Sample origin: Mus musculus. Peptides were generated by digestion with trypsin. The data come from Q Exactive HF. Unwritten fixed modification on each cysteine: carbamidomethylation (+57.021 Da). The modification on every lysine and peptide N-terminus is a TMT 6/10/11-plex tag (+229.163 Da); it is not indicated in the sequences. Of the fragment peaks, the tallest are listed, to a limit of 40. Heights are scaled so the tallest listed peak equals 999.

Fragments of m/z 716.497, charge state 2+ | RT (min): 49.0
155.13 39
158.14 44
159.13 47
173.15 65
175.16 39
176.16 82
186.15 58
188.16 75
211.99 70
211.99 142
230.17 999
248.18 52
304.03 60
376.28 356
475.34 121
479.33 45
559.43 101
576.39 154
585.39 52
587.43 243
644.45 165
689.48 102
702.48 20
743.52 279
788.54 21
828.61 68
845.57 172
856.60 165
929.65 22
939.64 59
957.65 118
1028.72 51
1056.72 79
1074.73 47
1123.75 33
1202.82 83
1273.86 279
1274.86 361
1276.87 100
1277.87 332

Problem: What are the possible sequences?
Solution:
1) KGVITVK	0.99

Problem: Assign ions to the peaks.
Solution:
mz,ion
376.28,y1
475.34,y2
576.39,y3
689.48,y4
788.54,y5
845.57,y6
587.43,b1
644.45,b2
743.52,b3
856.60,b4
957.65,b5
479.33,b5(2+)
1056.72,b6
939.64,b5-H2O
559.43,a1
828.61,a4
929.65,a5
1028.72,a6
230.17,cleaved tag

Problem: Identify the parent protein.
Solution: 60 kDa heat shock protein, mitochondrial (Hspd1, P63038), residues 196 to 202.

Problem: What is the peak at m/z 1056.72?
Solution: Ion: b6. m/z: 1056.72. Corresponds to the first 6 residues (KGVITV), charge 1+.